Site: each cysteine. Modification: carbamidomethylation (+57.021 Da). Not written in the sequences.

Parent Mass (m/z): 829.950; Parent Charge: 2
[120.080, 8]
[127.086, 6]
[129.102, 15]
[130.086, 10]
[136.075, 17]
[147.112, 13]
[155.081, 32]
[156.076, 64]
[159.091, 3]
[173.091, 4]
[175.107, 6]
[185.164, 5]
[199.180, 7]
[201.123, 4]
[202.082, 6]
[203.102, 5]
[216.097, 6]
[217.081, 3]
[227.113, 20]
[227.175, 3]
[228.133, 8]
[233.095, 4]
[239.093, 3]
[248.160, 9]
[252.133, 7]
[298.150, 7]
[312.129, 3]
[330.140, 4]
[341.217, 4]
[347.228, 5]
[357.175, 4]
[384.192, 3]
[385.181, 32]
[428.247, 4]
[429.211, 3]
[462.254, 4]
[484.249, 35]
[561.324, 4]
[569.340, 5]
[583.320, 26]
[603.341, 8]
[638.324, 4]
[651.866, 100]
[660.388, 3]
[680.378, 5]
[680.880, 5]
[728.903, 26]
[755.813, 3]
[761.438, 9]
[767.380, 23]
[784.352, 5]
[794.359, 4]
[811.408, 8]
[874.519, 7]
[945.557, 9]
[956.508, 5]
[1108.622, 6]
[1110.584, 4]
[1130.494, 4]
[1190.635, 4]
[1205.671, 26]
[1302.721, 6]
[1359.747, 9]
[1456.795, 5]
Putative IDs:
  TTPGPPYALTVVDVTK (confidence 99%)
Modified residues: none
Intensity explained: 52%
Residues the ladder does not order: none
Peaks accounted for:
* 147.112 = y(1)
* 248.160 = y(2)
* 347.228 = y(3)
* 462.254 = y(4)
* 561.324 = y(5)
* 660.388 = y(6)
* 761.438 = y(7)
* 874.519 = y(8)
* 945.557 = y(9)
* 1108.622 = y(10)
* 1205.671 = y(11)
* 603.341 = y(11)++
* 1302.721 = y(12)
* 651.866 = y(12)++
* 1359.747 = y(13)
* 680.378 = y(13)++
* 1456.795 = y(14)
* 728.903 = y(14)++
* 203.102 = b(2)
* 357.175 = b(4)
* 129.102 = y(1)-H2O
* 130.086 = y(1)-NH3
* 175.107 = a(2)
* 127.086 = int(PG-CO)
* 155.081 = int(PG)
* 201.123 = int(TV)
* 252.133 = int(PGP)
* 429.211 = int(PPYA)
* 136.075 = Imm-Y
* 680.880 = y(13)++ M+1

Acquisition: Organism: Mus musculus. Conditions of this sample: strain: C57BL/6J; material: quadriceps muscle; extract: multiplexed kinase inhibitor bead enrichment. Protease for the digest: trypsin. Fragment spectra were generated by HCD and measured on Q Exactive HF.